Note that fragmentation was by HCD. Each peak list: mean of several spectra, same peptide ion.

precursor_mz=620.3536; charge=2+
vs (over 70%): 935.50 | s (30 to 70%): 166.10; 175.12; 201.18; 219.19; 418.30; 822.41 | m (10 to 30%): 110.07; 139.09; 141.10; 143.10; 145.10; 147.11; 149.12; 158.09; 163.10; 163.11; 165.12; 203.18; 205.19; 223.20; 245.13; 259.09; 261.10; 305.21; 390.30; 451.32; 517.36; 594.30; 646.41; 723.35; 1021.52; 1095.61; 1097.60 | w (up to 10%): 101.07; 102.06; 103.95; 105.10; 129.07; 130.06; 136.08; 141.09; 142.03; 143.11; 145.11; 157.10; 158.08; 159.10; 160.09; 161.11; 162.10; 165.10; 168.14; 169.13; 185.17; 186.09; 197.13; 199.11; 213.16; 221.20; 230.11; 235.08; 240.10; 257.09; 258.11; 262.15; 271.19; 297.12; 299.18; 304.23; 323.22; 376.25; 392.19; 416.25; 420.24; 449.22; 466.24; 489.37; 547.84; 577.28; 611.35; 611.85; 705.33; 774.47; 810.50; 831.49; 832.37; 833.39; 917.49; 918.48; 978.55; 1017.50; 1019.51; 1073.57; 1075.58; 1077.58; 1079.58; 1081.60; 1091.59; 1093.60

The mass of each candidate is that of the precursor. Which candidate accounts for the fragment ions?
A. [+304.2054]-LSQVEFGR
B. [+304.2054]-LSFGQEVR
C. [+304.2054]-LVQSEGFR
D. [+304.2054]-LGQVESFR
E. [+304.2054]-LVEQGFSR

The answer is E, [+304.2054]-LVEQGFSR.

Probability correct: 0.99
Labelled peaks: 175.12: y1 | 262.15: y2 | 466.24: y4 | 594.30: y5 | 723.35: y6 | 822.41: y7 | 418.30: b1 | 517.36: b2 | 646.41: b3 | 774.47: b4 | 831.49: b5 | 978.55: b6 | 158.09: y1-NH3 | 245.13: y2-NH3 | 392.19: y3-NH3 | 449.22: y4-NH3 | 577.28: y5-NH3 | 705.33: y6-H2O | 390.30: a1 | 489.37: a2 | 611.35: precursor-H2O++ | 611.85: precursor-NH3++ | 101.07: immonium Q | 102.06: immonium E | 305.21: cleaved tag